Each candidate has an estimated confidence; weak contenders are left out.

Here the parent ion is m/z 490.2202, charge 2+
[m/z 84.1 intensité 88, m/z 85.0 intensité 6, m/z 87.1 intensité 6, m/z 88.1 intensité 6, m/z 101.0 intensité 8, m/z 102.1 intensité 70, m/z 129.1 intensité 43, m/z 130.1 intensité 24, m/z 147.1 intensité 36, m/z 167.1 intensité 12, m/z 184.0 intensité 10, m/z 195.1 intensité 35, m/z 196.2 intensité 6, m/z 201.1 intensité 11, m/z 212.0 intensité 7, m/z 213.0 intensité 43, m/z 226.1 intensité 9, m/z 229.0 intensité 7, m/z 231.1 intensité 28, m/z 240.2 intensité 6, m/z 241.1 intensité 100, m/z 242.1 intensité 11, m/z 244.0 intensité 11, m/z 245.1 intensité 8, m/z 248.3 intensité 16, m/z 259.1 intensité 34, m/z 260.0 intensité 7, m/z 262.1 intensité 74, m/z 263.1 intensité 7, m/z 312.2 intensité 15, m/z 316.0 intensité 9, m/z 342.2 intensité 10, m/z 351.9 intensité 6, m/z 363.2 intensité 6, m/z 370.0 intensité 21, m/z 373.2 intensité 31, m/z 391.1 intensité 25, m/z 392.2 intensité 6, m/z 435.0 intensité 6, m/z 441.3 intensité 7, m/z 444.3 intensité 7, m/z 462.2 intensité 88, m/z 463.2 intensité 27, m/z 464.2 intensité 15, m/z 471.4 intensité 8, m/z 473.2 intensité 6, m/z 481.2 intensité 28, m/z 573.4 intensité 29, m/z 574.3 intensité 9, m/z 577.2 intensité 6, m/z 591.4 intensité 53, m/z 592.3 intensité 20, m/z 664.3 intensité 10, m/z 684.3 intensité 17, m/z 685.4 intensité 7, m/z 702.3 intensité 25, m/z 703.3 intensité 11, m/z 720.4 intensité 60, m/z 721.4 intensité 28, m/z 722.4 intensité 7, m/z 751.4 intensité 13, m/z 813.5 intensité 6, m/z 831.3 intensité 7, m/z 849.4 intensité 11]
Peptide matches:
1. NNSSDVDTK (firm, 99%)
PTMs: none | Chemical formula: C37H62N12O19 | Calculated mass: 978.4254 Da | Matched intensity: 25% | Bonds covered: 7 of 8 | Residues the ladder does not order: none
What each peak is: [(87.1, "a1"), (129.1, "y1-H2O"), (147.1, "y1"), (201.1, "a2"), (212.0, "b2-NH3"), (229.0, "b2"), (231.1, "y2-NH3"), (248.3, "y2"), (316.0, "b3"), (363.2, "y3"), (444.3, "y4-H2O"), (462.2, "y4"), (463.2, "y4 13C"), (481.2, "prec-H2O²⁺"), (577.2, "y5"), (664.3, "y6"), (751.4, "y7")]

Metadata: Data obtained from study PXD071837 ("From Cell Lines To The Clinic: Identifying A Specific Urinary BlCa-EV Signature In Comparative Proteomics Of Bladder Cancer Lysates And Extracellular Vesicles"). Sample species: Homo sapiens. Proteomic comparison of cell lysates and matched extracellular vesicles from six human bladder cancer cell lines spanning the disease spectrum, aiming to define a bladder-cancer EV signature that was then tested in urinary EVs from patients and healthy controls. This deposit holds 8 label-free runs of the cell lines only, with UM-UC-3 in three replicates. Proteins were digested with trypsin. The spectra come from Orbitrap Eclipse, and fragmentation was by HCD. Fragments were measured at unit resolution, so match them within 0.5 m/z.